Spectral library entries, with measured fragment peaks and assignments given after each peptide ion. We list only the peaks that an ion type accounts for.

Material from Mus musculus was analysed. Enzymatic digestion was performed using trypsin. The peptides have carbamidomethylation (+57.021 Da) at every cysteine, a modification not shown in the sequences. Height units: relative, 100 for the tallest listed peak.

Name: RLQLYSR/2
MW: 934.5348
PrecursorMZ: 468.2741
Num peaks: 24
101.07 5 Q immonium
112.09 18 R-NH3 immonium
136.08 46 Y immonium
157.11 10 y1-H2O
158.09 18 y1-NH3
175.12 57 y1
242.15 4 internal-LQ
245.12 15 y2-NH3
253.17 4 b2-NH3
398.25 8 b3
459.27 19 p-H2O 2+
459.76 100 p-NH3 2+
483.34 10 a4
494.31 5 b4-NH3
511.33 17 b4
538.30 4 y4
646.40 7 a5
657.37 5 b5-NH3
666.35 15 y5
674.40 18 b5
733.44 5 a6
761.43 14 b6
762.42 7 y6-NH3
779.44 31 y6
ID confidence: 0.99

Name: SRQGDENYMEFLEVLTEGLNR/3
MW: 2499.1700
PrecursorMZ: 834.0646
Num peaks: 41
101.07 14 Q immonium
102.06 16 E immonium
104.05 15 M immonium
120.08 100 F immonium
136.08 60 Y immonium
175.12 36 y1
185.16 10 internal-VL-CO
187.14 10 internal-LT-CO
197.13 11 internal-LT-H2O
201.12 13 internal-EV-CO
213.16 9 internal-VL
215.14 21 internal-LT
228.13 9 internal-LN
229.12 10 internal-EV
233.16 20 internal-FL-CO
243.13 21 internal-LE
261.16 15 internal-FL
289.16 10 y2
390.20 9 internal-EFL
459.27 40 y4
475.70 8 b8 2+
544.24 9 b5
588.31 30 y5
605.74 16 b10 2+
670.76 8 b11-NH3 2+
679.28 16 b11 2+
689.36 74 y6
735.82 8 b12 2+
736.32 8 b12 2+ isotope
787.33 12 b7
802.44 60 y7
901.51 35 y8
950.39 22 b8
1012.53 8 y9-H2O
1013.51 10 y9-NH3
1030.55 42 y9
1081.43 15 b9
1143.61 8 y10
1210.48 35 b10
1290.69 9 y11
1357.56 17 b11
ID confidence: 0.99

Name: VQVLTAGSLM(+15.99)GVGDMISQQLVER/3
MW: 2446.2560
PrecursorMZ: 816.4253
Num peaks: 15
101.07 12 Q immonium
104.05 12 M immonium
175.12 27 y1
200.14 62 a2
211.11 13 b2-NH3
228.13 100 b2
304.16 20 y2
327.20 33 b3
403.23 22 y3
516.32 15 y4
644.37 12 y5
772.43 16 y6
859.46 61 y7
972.55 20 y8
1275.63 26 y11
ID confidence: 0.95